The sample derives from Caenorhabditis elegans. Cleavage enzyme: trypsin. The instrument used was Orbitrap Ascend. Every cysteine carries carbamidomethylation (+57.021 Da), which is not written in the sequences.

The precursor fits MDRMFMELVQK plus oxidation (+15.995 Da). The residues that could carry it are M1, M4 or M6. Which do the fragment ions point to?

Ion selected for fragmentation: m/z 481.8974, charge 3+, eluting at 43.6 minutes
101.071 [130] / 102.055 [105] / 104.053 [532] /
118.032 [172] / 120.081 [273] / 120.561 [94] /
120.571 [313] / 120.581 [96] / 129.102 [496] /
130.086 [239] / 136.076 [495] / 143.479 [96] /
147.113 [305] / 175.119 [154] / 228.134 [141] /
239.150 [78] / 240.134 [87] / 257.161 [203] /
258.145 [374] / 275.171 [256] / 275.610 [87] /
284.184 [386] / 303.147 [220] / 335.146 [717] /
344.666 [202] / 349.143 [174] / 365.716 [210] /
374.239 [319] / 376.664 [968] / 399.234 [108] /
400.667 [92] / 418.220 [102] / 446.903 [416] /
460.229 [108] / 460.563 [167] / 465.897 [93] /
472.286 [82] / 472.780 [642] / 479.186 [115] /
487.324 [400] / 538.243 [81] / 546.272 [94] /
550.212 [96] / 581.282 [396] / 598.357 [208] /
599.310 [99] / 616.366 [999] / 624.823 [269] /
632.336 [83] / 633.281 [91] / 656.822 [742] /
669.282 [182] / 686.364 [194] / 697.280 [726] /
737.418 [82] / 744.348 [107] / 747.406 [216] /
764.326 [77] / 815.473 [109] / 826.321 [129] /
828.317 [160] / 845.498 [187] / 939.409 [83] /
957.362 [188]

b5²⁺ at 349.143, b5 at 697.280 and y6 at 747.406 will fit M4 but will not fit M6. Evidence: y9²⁺ at 599.310 and y10²⁺ at 656.822. Fits M4. Does not fit M1. MDRM[+15.9949]FMELVQK, with M4 as the site.

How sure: 0.98
Peak labels: 147.113 y1; 275.171 y2; 374.239 y3; 487.324 y4; 616.366 y5; 747.406 y6; 599.310 y9²⁺; 656.822 y10²⁺; 550.212 b4; 275.610 b4²⁺; 697.280 b5; 349.143 b5²⁺; 828.317 b6; 957.362 b7; 479.186 b7²⁺; 129.102 y1-H2O; 130.086 y1-NH3; 257.161 y2-H2O; 258.145 y2-NH3; 598.357 y5-H2O; 624.823 y10-CH4SO²⁺; 633.281 b5-CH4SO; 764.326 b6-CH4SO; 669.282 a5; 460.563 prec-CH4SO³⁺; 228.134 int VQ; 101.071 imm. Q; 102.055 imm. E; 104.053 imm. M; 120.081 imm. F